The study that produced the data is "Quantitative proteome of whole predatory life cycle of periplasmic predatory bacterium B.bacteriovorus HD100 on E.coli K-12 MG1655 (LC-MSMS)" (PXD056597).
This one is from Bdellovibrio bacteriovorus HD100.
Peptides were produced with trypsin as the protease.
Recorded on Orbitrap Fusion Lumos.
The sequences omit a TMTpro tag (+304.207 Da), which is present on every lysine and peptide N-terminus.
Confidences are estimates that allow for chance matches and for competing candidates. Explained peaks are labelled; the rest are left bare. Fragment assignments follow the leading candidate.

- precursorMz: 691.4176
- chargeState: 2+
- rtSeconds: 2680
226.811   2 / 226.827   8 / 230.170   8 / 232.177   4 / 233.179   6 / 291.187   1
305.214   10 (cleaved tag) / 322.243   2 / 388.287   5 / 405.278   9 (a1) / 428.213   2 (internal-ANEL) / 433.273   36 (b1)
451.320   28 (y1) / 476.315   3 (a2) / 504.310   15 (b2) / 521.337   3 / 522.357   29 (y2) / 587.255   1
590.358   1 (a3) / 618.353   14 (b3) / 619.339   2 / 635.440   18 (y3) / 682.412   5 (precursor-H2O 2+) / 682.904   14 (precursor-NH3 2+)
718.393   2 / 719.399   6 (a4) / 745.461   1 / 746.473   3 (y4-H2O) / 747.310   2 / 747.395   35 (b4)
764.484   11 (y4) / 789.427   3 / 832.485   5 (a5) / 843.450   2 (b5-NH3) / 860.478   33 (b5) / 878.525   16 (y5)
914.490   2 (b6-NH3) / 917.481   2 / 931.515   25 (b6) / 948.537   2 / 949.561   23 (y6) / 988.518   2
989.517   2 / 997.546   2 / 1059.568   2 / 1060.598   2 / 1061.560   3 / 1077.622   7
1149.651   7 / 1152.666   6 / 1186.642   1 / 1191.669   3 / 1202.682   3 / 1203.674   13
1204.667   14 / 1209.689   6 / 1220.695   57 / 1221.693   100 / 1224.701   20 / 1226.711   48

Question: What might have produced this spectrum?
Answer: QANELAK
P(correct): 99%

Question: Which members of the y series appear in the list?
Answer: y1, y2, y3, y4, y5 and y6.

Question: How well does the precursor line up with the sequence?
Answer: The deviation from the calculated m/z of 691.4184 is -1.1 ppm.

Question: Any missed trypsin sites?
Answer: Count: 0.